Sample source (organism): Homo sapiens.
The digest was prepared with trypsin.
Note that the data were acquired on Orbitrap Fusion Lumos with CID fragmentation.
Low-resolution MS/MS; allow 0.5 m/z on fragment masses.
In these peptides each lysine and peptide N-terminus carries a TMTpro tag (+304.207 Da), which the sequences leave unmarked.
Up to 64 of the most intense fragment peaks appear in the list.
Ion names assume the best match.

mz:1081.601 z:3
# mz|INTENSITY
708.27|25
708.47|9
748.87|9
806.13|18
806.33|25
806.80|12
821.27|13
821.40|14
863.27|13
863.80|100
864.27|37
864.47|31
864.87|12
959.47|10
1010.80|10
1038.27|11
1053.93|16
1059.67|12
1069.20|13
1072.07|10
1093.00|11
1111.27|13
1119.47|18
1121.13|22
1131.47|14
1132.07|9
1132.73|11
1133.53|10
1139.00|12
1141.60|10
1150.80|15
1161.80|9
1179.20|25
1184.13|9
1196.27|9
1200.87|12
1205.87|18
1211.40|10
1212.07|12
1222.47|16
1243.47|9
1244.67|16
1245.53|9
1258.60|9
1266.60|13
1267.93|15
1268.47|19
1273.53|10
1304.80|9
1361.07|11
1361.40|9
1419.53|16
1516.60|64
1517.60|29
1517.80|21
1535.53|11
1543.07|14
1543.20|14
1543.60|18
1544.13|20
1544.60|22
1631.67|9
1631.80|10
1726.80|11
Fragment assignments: 708.27: y4, 821.40: y5, 1222.47: y9, 1419.53: y11, 1516.60: y12, 1631.80: y13, 864.27: b5, 748.87: b8++, 806.33: b9++, 1726.80: b10, 863.80: b10++, 1010.80: b13++, 1211.40: b17++, 1268.47: b18++, 1361.07: b20++, 1517.60: y12 iso1
Possible sequences:
#1 NGFIQSLKDDPS[-18.0106]QSTNVLGEAK (confidence 0.30)
#2 other (confidence 0.70)